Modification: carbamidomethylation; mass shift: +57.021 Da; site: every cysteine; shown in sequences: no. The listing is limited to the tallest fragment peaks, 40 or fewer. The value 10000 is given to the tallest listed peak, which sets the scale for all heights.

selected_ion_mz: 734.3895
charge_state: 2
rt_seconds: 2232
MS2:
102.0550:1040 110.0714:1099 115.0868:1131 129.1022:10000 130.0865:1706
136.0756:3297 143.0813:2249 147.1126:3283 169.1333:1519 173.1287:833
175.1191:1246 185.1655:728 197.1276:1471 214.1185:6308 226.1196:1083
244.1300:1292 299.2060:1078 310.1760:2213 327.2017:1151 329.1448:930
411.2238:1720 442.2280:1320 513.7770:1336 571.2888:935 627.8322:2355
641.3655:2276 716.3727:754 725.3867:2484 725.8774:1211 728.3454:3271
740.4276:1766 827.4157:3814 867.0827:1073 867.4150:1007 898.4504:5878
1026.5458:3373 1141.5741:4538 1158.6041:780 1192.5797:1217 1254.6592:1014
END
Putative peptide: GGVLDKAVSTETYK (almost certain)
Elemental formula: C64H106N16O23; Bond coverage: 9 of 13; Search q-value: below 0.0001; From protein: Apolipophorins (100120378, A0A7M7G5E8); Taxon: Nasonia vitripennis; Order not fixed by the main ion series: G1-V3, S9-E11
Peaks accounted for: 129.10 is y1-H2O, 214.12 is b3, 898.45 is y8, 1141.57 is y10, 827.42 is y7, 1026.55 is y9, 136.08 is immonium Y, 147.11 is y1, 728.35 is y6, 725.39 is p-H2O²⁺, 627.83 is y11²⁺, 641.37 is b7, 310.18 is y2, 740.43 is b8, 411.22 is y3, 130.09 is y1-NH3, 513.78 is y9²⁺, 442.23 is b5, 244.13 is int DK, 725.88 is p-NH3²⁺, 327.20 is b4, 299.21 is a4, 102.06 is immonium E, 1254.66 is y11, 571.29 is y10²⁺, 1158.60 is b12

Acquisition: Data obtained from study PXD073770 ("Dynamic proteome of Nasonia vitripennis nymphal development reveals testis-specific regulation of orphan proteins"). Sampled organism(s): Nasonia vitripennis. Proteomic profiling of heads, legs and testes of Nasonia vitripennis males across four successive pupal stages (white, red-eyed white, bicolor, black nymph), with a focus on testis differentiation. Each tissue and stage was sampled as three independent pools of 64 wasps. Peptides were generated by digestion with trypsin. Mass spectrometer: Q Exactive HF.